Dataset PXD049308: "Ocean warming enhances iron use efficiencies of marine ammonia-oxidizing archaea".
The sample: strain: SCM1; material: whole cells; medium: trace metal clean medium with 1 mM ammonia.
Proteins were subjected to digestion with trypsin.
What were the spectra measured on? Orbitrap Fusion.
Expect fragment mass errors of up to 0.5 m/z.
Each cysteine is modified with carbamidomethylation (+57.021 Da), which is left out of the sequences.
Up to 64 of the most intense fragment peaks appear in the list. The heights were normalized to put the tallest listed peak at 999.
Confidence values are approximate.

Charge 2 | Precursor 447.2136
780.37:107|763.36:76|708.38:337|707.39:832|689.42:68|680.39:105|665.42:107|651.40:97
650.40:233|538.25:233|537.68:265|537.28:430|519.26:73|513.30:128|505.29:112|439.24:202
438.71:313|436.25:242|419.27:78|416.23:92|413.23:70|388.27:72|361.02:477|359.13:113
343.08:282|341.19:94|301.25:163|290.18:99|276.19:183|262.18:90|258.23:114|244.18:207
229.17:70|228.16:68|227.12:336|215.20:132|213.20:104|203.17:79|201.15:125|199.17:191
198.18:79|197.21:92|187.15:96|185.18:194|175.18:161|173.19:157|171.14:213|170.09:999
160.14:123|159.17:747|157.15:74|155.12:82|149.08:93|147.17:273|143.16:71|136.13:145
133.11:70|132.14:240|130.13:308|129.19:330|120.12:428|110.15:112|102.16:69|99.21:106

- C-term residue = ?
  Lysine, written K.

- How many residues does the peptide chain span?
  Residue count: 7.

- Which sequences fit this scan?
  WGLTCEK, probability 99%

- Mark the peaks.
    707.39 y6
  537.28 y4
  708.38 y6 M+1
  129.19 y1-H2O
  147.17 y1
  436.25 y3
  650.40 y5
  244.18 b2
  276.19 y2
  258.23 y2-H2O
  651.40 y5 M+1
  419.27 y3-NH3
  519.26 y4-H2O
  689.42 y6-H2O